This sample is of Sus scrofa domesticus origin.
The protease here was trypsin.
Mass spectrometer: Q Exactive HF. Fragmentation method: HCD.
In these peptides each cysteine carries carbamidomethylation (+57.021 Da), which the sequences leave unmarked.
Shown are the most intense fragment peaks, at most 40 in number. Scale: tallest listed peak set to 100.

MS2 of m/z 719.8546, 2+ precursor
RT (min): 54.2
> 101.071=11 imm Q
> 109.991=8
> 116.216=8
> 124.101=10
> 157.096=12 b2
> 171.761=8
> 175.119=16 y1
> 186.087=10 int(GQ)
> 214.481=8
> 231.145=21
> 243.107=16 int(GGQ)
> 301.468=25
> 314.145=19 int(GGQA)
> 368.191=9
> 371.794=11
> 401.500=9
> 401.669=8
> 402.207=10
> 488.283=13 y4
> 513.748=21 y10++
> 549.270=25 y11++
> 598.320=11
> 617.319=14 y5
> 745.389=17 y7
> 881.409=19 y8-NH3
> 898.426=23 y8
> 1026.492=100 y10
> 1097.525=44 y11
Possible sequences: {"VGGQAGAH(ox)GAEALER": 0.90}
Modified residues: oxidation on H8
Monoisotopic mass: 1437.6961 Da
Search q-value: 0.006